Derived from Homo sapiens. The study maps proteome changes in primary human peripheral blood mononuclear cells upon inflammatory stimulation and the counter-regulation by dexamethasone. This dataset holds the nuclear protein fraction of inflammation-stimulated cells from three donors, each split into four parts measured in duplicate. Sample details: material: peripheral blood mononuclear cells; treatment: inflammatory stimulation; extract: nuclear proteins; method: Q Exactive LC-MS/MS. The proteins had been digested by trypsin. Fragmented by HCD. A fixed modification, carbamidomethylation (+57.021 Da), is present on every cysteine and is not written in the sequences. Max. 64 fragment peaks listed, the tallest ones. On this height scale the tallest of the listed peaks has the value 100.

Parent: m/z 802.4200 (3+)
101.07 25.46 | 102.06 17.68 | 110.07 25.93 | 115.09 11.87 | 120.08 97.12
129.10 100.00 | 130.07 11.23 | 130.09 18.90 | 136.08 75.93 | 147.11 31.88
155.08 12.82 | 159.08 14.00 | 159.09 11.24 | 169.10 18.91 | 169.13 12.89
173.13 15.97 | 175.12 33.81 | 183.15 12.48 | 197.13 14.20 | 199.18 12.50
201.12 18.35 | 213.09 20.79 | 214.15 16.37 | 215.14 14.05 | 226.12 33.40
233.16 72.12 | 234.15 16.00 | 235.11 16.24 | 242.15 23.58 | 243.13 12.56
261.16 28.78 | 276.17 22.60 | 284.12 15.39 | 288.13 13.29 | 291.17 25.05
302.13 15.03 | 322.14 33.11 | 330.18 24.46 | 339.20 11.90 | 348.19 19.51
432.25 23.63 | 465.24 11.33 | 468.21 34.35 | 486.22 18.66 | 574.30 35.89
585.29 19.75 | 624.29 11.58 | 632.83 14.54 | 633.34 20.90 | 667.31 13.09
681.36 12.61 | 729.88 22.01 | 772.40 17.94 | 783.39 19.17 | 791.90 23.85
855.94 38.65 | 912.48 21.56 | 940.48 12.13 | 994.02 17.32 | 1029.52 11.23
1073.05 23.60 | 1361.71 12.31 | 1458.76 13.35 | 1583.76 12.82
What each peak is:
* 147.11 = y1 +K
* 234.15 = y2 +S
* 291.17 = y3 +G
* 574.30 = y5 +PW
* 772.40 = y7 +PT
* 940.48 = y9 +PA
* 791.90 = y14^2+
* 855.94 = y15^2+ +K
* 912.48 = y16^2+ +I
* 994.02 = y17^2+ +Y
* 1029.52 = y18^2+ +A
* 1073.05 = y19^2+ +S
* 261.16 = b2 +IF
* 348.19 = b3 +S
* 129.10 = y1-18
* 130.09 = y1-17
* 783.39 = y14-17^2+
* 330.18 = b3-18
* 233.16 = a2
* 159.08 = int(SA)
* 169.10 = int(PA)
* 235.11 = int(FS)
* 322.14 = int(SAY)
* 102.06 = immonium E
* 120.08 = immonium F
* 136.08 = immonium Y
* 159.09 = immonium W
Likeliest peptide: IFSAYIKEVEERPAPTPWGSK
ID confidence: 0.99
Modifications: none
Molecular formula: C112H169N27O32
Monoisotopic mass: 2404.2427 Da
Mass error: -1.9 ppm
Bonds covered: 12 of 20
Organism: Homo sapiens
Precursor neutral mass: 2404.238 Da